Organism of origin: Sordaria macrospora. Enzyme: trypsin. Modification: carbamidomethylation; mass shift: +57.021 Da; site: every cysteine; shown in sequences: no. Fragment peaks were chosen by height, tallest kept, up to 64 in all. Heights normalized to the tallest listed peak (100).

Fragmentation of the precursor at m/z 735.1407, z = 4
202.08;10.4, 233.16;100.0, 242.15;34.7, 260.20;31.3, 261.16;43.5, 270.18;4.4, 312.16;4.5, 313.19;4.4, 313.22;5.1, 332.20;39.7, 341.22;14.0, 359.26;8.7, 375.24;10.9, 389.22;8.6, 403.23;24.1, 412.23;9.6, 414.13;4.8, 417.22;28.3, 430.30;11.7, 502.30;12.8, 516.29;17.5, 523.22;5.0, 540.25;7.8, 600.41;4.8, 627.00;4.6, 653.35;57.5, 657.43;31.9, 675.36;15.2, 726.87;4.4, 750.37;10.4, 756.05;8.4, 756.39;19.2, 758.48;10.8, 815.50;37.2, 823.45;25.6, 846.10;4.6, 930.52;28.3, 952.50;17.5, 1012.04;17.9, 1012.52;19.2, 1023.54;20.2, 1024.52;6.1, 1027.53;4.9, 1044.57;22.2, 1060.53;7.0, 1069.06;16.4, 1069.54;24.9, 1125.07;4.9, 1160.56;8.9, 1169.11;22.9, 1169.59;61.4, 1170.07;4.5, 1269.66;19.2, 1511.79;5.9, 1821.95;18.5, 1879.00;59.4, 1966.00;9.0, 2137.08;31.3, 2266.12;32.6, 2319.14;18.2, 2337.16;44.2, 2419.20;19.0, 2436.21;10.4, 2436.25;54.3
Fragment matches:
m/z 417.22: y4
m/z 516.29: y5
m/z 653.35: y6
m/z 823.45: y8
m/z 412.23: y8++
m/z 952.50: y9
m/z 1023.54: y10
m/z 1269.66: y12
m/z 1511.79: y14
m/z 1821.95: y17
m/z 1879.00: y18
m/z 627.00: y18+++
m/z 1966.00: y19
m/z 1012.04: y20++
m/z 2137.08: y21
m/z 1069.06: y21++
m/z 2266.12: y22
m/z 756.05: y22+++
m/z 2337.16: y23
m/z 1169.11: y23++
m/z 2436.25: y24
m/z 261.16: b2
m/z 332.20: b3
m/z 403.23: b4
m/z 502.30: b5
m/z 1060.53: y21-NH3++
m/z 1125.07: y22-NH3++
m/z 2319.14: y23-H2O
m/z 1160.56: y23-NH3++
m/z 2419.20: y24-NH3
m/z 233.16: a2
m/z 375.24: a4
m/z 242.15: AAV internal
m/z 270.18: AVV internal
m/z 341.22: AAVV internal
m/z 756.39: y22+++ isotope
Match: FIAAVVAENGSGPNVNKVFAEGIHVGGQR (0.99)
Elemental formula: C130H205N39O39
Matched intensity: 69%
Backbone bonds with an ion: 19 of 28
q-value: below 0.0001
Source protein: Profilin (SMACR_00958, A0A8S8ZRR2)
Taxon: Sordaria macrospora
Neutral mass: 2936.534 Da
Order not fixed by the main ion series: F1-I2, P13-V15, N16-K17, V18-F19, G22-I23, G26-R29